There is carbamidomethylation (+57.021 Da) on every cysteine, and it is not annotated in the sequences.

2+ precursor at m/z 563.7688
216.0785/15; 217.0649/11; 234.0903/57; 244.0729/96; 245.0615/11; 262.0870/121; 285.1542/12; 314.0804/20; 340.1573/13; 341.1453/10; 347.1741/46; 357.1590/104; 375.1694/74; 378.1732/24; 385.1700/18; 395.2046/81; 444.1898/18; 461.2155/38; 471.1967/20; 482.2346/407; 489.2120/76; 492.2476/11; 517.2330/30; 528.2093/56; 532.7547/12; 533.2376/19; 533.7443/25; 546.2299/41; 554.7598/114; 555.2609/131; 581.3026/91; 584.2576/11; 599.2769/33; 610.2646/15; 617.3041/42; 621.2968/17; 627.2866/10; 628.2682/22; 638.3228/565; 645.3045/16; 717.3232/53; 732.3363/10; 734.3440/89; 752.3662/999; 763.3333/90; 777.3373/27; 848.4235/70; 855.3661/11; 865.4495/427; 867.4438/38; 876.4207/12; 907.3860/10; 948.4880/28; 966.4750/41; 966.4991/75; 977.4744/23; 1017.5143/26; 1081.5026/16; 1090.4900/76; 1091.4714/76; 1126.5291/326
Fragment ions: 752.3662: y7; 638.3228: y6; 865.4495: y8; 482.2346: y4; 1126.5291: precursor; 555.2609: precursor-NH3++; 262.0870: b2; 554.7598: precursor-H2O++; 357.1590: b3-H2O; 244.0729: b2-H2O; 581.3026: y5; 395.2046: y3; 489.2120: b4; 966.4991: y9; 375.1694: b3; 848.4235: y8-NH3; 234.0903: a2; 347.1741: a3; 617.3041: a6; 546.2299: b5; 461.2155: a4; 948.4880: y9-H2O; 378.1732: y3-NH3; 628.2682: b6-NH3; 471.1967: b4-H2O; 621.2968: y6-NH3; 645.3045: b6; 285.1542: internal-ING; 627.2866: b6-H2O; 732.3363: b7
Assignment: CTINGVSYGR
Estimated confidence: very high
Chemical formula: C46H75N15O16S; Mass error: -0.6 ppm; Share of listed intensity explained: 82%; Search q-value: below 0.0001; Observed mass: 1125.523 Da

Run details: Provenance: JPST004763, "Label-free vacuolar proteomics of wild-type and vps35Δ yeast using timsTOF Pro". Material from Saccharomyces cerevisiae was analysed. Sample details: strain: BY4741; material: isolated vacuoles; genotype: vps35 deletion; time: stationary phase. The digest was prepared with trypsin. Data were collected on timsTOF Pro.